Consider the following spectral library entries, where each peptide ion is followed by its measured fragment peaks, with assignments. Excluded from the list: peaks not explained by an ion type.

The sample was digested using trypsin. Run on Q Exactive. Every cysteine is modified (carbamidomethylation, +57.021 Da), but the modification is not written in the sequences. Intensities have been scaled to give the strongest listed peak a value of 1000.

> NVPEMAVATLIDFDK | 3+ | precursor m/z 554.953
120.080 / 356 F immonium
129.102 / 317 y1-H2O+
130.086 / 106 y1-NH3+
147.113 / 239 y1+
186.124 / 1000 a2+
187.145 / 59 int TL-CO
199.108 / 215 int PE-CO
199.181 / 80 int LI-CO
201.124 / 61 int ID-CO
214.119 / 124 b2+
215.140 / 104 int TL
227.103 / 457 int PE
227.175 / 59 int LI
229.119 / 192 int ID
244.129 / 67 y2-H2O+
262.140 / 263 y2+
342.203 / 213 int LID
358.143 / 342 int PEM
409.209 / 328 y3+
417.220 / 69 y7-H2O++
429.181 / 308 int PEMA
491.215 / 73 int IDFD
524.236 / 465 y4+
599.283 / 53 int PEMAVA
637.320 / 581 y5+
642.292 / 115 b6+
750.405 / 254 y6+
922.489 / 313 y8+
Confidence: secure

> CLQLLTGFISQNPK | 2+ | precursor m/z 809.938
101.070 / 314 Q immonium
120.081 / 221 F immonium
129.102 / 100 y1-H2O+
131.082 / 22 int TG-CO
133.044 / 217 a1+
141.067 / 30 int TG-H2O
147.112 / 58 y1+
159.077 / 27 int TG
173.128 / 30 int IS-CO
183.113 / 46 int IS-H2O
197.129 / 60 int LT-H2O
201.123 / 84 int IS
214.155 / 52 int LQ-CO
215.139 / 47 int LT
216.098 / 81 int SQ
226.156 / 26 y2-H2O+
242.150 / 113 int LQ
244.165 / 269 y2+
246.127 / 1000 a2+
274.123 / 453 b2+
306.145 / 133 int TGF
318.181 / 46 int GFI
330.142 / 72 int SQN
341.182 / 134 y3-NH3+
355.234 / 85 int LQL
358.208 / 194 y3+
385.154 / 64 b3-NH3+
402.181 / 830 b3+
419.229 / 60 int LTGF
469.243 / 76 y4-NH3+
486.261 / 32 y4+
515.264 / 144 b4+
573.299 / 254 y5+
686.386 / 96 y6+
890.468 / 264 y8+
991.529 / 397 y9+
1104.594 / 222 y10+
1217.683 / 68 y11+
Confidence: secure

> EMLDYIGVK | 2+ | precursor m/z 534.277
102.054 / 199 a1+
129.103 / 378 y1-H2O+
130.087 / 357 y1-NH3+
136.076 / 824 Y immonium
147.113 / 594 y1+
171.113 / 39 int IG
201.123 / 117 int LD-CO
229.119 / 264 int LD
233.096 / 671 a2+
243.080 / 95 b2-H2O+
246.182 / 198 y2+
249.159 / 141 int YI-CO
251.103 / 185 int DY-CO
261.091 / 103 b2+
277.155 / 114 int YI
279.097 / 294 int DY
303.204 / 1000 y3+
334.177 / 207 int YIG
346.178 / 43 a3+
356.167 / 59 b3-H2O+
392.181 / 271 int LDY
416.288 / 431 y4+
449.204 / 424 int DYIG
471.193 / 56 b4-H2O+
579.351 / 370 y5+
676.375 / 44 y6-H2O+
694.378 / 851 y6+
807.464 / 368 y7+
Confidence: secure

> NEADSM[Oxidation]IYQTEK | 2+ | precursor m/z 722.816
101.071 / 56 Q immonium
102.055 / 500 E immonium
129.102 / 640 y1-H2O+
130.086 / 298 y1-NH3+
136.075 / 226 Y immonium
147.112 / 303 y1+
216.097 / 1000 a2+
226.081 / 437 b2-H2O+
227.065 / 142 b2-NH3+
231.097 / 50 int TE
235.073 / 179 int SM[Oxidation]
244.092 / 851 b2+
258.144 / 180 y2-H2O+
261.125 / 82 int M[Oxidation]I
276.155 / 198 y2+
292.127 / 178 int YQ
298.103 / 145 b3-NH3+
315.129 / 154 b3+
332.090 / 47 int DSM[Oxidation]-H2O
350.101 / 132 int DSM[Oxidation]
377.201 / 403 y3+
487.249 / 148 y4-H2O+
488.234 / 172 y4-NH3+
505.258 / 315 y4+
650.317 / 45 y5-H2O+
668.320 / 556 y5+
781.406 / 110 y6+
864.447 / 72 y7-CH4SO+
1015.474 / 80 y8+
1130.499 / 92 y9+
Confidence: secure